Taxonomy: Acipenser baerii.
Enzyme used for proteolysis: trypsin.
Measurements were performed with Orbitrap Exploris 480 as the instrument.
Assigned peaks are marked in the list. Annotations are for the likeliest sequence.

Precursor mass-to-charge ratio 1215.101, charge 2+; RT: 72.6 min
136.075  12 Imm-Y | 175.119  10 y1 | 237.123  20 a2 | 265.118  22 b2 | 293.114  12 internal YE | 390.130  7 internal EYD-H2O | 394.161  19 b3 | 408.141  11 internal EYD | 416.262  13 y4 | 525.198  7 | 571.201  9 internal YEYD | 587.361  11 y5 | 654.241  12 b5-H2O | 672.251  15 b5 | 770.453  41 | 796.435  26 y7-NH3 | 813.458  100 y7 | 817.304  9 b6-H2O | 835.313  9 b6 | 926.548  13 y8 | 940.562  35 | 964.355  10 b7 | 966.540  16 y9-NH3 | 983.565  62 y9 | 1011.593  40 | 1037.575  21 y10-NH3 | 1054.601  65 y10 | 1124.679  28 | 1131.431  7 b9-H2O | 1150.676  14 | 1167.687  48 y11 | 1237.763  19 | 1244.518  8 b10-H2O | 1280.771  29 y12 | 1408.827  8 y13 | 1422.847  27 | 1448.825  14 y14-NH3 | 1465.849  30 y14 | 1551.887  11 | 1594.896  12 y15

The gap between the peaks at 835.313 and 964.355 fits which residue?
Gap 129.042: glutamate (E), residue mass 129.043.

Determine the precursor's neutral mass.
Taking the proton mass 1.00728 off the m/z and then multiplying by 2 gives 2428.187 Da.

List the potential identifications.
TYEYDYEGQLLAGLPEK[+43.0058]GLAR, 90%